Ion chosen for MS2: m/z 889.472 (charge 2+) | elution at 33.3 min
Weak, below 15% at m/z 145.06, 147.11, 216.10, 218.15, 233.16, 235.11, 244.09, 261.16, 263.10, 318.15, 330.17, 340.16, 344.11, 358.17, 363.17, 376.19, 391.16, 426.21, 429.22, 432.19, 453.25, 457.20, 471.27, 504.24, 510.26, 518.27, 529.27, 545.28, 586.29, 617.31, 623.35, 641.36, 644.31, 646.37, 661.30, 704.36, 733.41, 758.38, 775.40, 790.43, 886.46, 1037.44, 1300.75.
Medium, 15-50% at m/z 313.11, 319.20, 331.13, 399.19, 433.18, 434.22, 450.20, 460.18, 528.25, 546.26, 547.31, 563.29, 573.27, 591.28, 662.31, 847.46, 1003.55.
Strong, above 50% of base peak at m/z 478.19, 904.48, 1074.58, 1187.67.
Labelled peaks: 147.11 -> y1 | 218.15 -> y2 | 319.20 -> y3 | 434.22 -> y4 | 547.31 -> y5 | 646.37 -> y6 | 733.41 -> y7 | 790.43 -> y8 | 847.46 -> y9 | 904.48 -> y10 | 1003.55 -> y11 | 1074.58 -> y12 | 1187.67 -> y13 | 1300.75 -> y14 | 145.06 -> b2 | 216.10 -> b3 | 331.13 -> b4 | 478.19 -> b5 | 591.28 -> b6 | 704.36 -> b7 | 775.40 -> b8 | 886.46 -> y10-18 | 313.11 -> b4-18 | 460.18 -> b5-18 | 573.27 -> b6-18 | 450.20 -> a5 | 563.29 -> a6 | 233.16 -> internal-FI-28 | 235.11 -> internal-DF-28 | 244.09 -> internal-GAD | 261.16 -> internal-FI | 263.10 -> internal-DF | 376.19 -> internal-DFI | 391.16 -> internal-GADF
Suggested sequence: SGADFIIAVGGGSVIDTAK (very strong, 99%)
Mods: none
Formula: C78H128N20O27
Calculated monoisotopic mass: 1776.9258 Da
Backbone bonds with an ion: 17 of 18
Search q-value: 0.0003
Source protein: Alcohol dehydrogenase, iron-dependent (HMPREF0397_0443, D5RB58)
Species: Fusobacterium nucleatum
Order not fixed by the main ion series: S1-G2

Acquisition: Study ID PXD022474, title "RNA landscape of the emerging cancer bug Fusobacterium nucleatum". Sample source (organism): Fusobacterium nucleatum subsp. nucleatum ATCC 23726. Recorded for this sample: strain: ATCC 23726. The digest was prepared with trypsin. Mass spectrometer Orbitrap Fusion, fragmentation HCD.